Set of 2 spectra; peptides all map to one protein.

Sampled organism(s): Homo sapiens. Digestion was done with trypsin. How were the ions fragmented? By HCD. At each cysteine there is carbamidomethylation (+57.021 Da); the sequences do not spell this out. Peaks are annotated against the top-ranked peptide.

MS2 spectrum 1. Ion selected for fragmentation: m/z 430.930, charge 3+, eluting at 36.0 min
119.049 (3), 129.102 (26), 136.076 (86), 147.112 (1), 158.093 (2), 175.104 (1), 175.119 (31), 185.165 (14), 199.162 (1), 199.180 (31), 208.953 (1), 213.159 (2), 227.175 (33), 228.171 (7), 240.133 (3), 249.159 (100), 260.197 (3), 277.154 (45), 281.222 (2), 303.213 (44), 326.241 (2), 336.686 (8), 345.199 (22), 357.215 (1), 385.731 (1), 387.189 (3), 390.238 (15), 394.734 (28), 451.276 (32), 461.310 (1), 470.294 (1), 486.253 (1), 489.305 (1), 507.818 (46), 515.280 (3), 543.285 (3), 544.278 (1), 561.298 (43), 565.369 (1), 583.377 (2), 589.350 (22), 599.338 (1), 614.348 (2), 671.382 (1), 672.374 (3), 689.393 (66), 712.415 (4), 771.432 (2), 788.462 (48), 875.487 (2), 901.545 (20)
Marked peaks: 136.076 -> imm Y, 158.093 -> y1-NH3, 175.119 -> y1, 185.165 -> internal-LV-CO, 199.180 -> internal-LL-CO, 213.159 -> internal-LV, 227.175 -> internal-LL, 228.171 -> internal-VK, 249.159 -> a2, 277.154 -> b2, 303.213 -> y2, 326.241 -> internal-LLV, 336.686 -> y5-NH3 2+, 345.199 -> y5 2+, 357.215 -> internal-VKE, 385.731 -> y6-H2O 2+, 387.189 -> internal-KEE, 390.238 -> b3, 394.734 -> y6 2+, 451.276 -> y7 2+, 470.294 -> internal-LVKE, 486.253 -> internal-VKEE, 489.305 -> internal-YLLV, 507.818 -> y8 2+, 515.280 -> internal-KEEK, 543.285 -> y4-H2O, 561.298 -> y4, 589.350 -> y9 2+, 671.382 -> y5-H2O, 689.393 -> y5, 771.432 -> y6-NH3, 788.462 -> y6, 901.545 -> y7
What it could be:
1. IYLLVKEEKR, almost certain, 99%

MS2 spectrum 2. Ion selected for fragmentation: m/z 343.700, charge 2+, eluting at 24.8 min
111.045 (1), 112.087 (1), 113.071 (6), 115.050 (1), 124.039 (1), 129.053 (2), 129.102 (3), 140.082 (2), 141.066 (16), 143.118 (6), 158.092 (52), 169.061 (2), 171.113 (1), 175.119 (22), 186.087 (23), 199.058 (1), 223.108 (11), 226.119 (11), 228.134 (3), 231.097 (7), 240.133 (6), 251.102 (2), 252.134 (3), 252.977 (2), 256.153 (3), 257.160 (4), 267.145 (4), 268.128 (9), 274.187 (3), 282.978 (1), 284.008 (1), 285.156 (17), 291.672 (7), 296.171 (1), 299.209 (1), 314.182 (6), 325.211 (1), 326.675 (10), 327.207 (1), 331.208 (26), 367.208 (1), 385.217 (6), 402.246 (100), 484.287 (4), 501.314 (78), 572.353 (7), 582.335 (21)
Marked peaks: 112.087 -> imm R-NH3, 143.118 -> internal-AV-CO, 158.092 -> a2, 169.061 -> b2-NH3, 171.113 -> internal-AV, 175.119 -> y1, 186.087 -> b2, 228.134 -> internal-VAG, 257.160 -> a3, 267.145 -> b3-H2O, 268.128 -> b3-NH3, 274.187 -> y2, 285.156 -> b3, 314.182 -> y3-NH3, 331.208 -> y3, 385.217 -> y4-NH3, 402.246 -> y4, 484.287 -> y5-NH3, 501.314 -> y5, 572.353 -> y6
What it could be:
1. NAVAGVR, almost certain, 99%

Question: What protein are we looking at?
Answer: Collectin-11 (COLEC11, Q9BWP8).

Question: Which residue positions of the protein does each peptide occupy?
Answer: NAVAGVR (141-147), IYLLVKEEKR (153-162).

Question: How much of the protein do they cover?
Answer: The sequence coverage is 17 of 271 residues, equal to 6%.